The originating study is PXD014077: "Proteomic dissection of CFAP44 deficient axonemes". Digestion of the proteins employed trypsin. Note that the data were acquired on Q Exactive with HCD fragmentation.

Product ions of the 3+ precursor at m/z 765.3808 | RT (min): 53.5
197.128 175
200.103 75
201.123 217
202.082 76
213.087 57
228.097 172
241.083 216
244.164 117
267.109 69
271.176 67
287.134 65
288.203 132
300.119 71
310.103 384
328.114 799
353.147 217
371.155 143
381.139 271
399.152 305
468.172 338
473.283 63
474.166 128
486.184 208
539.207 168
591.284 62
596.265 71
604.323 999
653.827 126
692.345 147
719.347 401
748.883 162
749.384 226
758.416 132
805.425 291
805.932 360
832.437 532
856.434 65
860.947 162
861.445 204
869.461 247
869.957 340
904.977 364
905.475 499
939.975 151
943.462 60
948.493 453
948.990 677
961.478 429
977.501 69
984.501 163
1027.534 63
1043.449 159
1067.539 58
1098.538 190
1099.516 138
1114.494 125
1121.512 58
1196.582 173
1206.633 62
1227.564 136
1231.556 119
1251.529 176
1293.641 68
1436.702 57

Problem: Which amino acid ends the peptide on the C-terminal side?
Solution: R = arginine.

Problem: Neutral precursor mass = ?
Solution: Multiplying (m/z − 1.00728) by 3 gives a neutral mass of 2293.121 Da.

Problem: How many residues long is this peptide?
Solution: 20 residues long.

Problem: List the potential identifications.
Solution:
- [Gln->pyro-Glu]-QESASAQLLREHELDMNALR - 0.99

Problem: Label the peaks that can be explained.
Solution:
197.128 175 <?>
200.103 75 <internal AQ>
201.123 217 <?>
202.082 76 <?>
213.087 57 <a2>
228.097 172 <?>
241.083 216 <b2>
244.164 117 <?>
267.109 69 <internal EH>
271.176 67 <y2-NH3>
287.134 65 <internal SAQ>
288.203 132 <y2>
300.119 71 <a3>
310.103 384 <b3-H2O>
328.114 799 <b3>
353.147 217 <?>
371.155 143 <a4>
381.139 271 <b4-H2O>
399.152 305 <b4>
468.172 338 <b5-H2O>
473.283 63 <y4>
474.166 128 <?>
486.184 208 <b5>
539.207 168 <b6-H2O>
591.284 62 <?>
596.265 71 <?>
604.323 999 <y5>
653.827 126 <?>
692.345 147 <y11(2+)>
719.347 401 <y6>
748.883 162 <y12(2+)>
749.384 226 <y12(2+) iso1>
758.416 132 <?>
805.425 291 <y13(2+)>
805.932 360 <y13(2+) iso1>
832.437 532 <y7>
856.434 65 <?>
860.947 162 <y14-NH3(2+)>
861.445 204 <y14-NH3(2+) iso1>
869.461 247 <y14(2+)>
869.957 340 <y14(2+) iso1>
904.977 364 <y15(2+)>
905.475 499 <y15(2+) iso1>
939.975 151 <y16-NH3(2+)>
943.462 60 <y8-H2O>
948.493 453 <y16(2+)>
948.990 677 <y16(2+) iso1>
961.478 429 <y8>
977.501 69 <?>
984.501 163 <?>
1027.534 63 <y18(2+)>
1043.449 159 <?>
1067.539 58 <b10>
1098.538 190 <y9>
1099.516 138 <?>
1114.494 125 <?>
1121.512 58 <?>
1196.582 173 <b11>
1206.633 62 <?>
1227.564 136 <y10>
1231.556 119 <?>
1251.529 176 <?>
1293.641 68 <?>
1436.702 57 <?>

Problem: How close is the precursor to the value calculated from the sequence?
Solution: m/z calculated: 765.3780. Resulting error: +3.7 ppm.